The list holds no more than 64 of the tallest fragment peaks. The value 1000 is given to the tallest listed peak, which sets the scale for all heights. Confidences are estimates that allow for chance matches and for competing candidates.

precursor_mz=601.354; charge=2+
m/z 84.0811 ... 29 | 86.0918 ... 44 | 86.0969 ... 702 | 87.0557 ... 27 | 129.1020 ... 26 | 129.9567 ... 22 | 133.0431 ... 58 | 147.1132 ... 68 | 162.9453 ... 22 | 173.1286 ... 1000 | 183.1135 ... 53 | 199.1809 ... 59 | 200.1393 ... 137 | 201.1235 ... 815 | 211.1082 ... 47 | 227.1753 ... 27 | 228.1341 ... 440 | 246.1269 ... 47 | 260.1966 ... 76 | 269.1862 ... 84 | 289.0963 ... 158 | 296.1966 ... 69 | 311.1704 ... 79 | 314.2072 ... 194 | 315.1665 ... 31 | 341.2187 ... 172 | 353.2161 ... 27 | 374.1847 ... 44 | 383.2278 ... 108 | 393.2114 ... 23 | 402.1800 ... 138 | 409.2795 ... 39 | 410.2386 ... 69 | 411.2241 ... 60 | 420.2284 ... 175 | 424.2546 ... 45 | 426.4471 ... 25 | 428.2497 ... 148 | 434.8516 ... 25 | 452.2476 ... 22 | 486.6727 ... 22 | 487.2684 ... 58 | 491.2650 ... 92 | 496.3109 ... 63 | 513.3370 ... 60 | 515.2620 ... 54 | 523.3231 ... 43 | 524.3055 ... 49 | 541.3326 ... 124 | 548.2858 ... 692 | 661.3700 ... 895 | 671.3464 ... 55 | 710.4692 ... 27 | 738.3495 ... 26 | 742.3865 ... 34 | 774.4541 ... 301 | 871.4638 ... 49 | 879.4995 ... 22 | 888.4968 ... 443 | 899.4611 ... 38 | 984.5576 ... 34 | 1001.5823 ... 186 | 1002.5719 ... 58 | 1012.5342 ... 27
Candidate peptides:
  SLLNIIGAC(cam)IK, high, 99%
Mods: carbamidomethylation on C9; Chemical formula: C53H96N14O15S; Calculated monoisotopic mass: 1200.6900 Da; Matched intensity: 86%; Bonds covered: 9 of 10; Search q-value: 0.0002; Neutral mass: 1200.693 Da
Identified fragments: {"84.0811": "imm. K-NH3", "86.0969": "imm. L/I", "87.0557": "imm. N", "129.1020": "y1-H2O", "133.0431": "imm. C(cam)", "147.1132": "y1", "173.1286": "a2", "183.1135": "b2-H2O", "199.1809": "internal-LL-CO", "200.1393": "internal-LN-CO", "201.1235": "b2", "227.1753": "internal-LL", "228.1341": "internal-LN", "260.1966": "y2", "289.0963": "internal-GAC(cam)", "296.1966": "b3-H2O", "314.2072": "b3", "341.2187": "internal-LLN", "402.1800": "internal-IGAC(cam)", "410.2386": "b4-H2O", "411.2241": "b4-NH3", "420.2284": "y3", "428.2497": "b4", "491.2650": "y4", "513.3370": "a5", "523.3231": "b5-H2O", "524.3055": "b5-NH3", "541.3326": "b5", "548.2858": "y5", "661.3700": "y6", "774.4541": "y7", "871.4638": "y8-NH3", "888.4968": "y8", "984.5576": "y9-NH3", "1001.5823": "y9"}

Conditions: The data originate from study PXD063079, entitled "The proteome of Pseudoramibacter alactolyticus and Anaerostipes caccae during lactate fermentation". Species listed for the study: Anaerostipes caccae and Pseudoramibacter alactolyticus. The sample: material: cells; time: mid-exponential phase. Proteolysis was carried out with trypsin. Instrument: Q Exactive; fragmentation: HCD.